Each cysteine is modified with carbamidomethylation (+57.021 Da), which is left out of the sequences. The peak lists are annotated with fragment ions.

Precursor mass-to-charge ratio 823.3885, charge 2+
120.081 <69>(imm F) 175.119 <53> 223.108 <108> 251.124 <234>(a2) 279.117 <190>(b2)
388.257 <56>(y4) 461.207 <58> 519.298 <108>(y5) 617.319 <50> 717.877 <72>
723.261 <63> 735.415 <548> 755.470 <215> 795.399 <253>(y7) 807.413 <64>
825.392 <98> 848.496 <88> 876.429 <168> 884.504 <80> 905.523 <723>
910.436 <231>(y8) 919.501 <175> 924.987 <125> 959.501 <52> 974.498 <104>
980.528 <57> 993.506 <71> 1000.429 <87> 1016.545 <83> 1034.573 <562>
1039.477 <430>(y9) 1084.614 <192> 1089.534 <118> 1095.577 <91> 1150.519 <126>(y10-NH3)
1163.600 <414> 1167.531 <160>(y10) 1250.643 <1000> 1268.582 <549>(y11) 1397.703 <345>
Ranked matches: {"MFVTQEDFEMAVAK": 0.99}
Mods: none; Molecular formula: C73H112N16O23S2; Calculated monoisotopic mass: 1644.7528 Da; Error: +5.9 ppm; Intensity explained: 29%; Organism: Toxoplasma gondii; Observed mass: 1644.762 Da; Order not shown by the fragments: M1-F2, F8-E9, A11-K14

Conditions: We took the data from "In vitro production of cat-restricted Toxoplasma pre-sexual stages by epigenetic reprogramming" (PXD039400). The study's record names Homo sapiens and Toxoplasma gondii RH. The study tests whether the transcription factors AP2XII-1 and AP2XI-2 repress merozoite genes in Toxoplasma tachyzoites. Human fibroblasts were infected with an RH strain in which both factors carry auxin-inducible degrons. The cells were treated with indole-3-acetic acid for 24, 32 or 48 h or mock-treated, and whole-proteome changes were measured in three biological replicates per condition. Sample conditions: strain: RH AP2XII-1 mAID / AP2XI-2 mAID; material: infected human foreskin fibroblast cells; genotype: AP2XII-1 and AP2XI-2 conditional double knockdown (auxin-inducible degron); treatment: indole-3-acetic acid (AP2 depletion); time: 48 h; medium: DMEM with 10% fetal bovine serum. The enzyme used for digestion was trypsin. Instrument for these spectra: Q Exactive HF.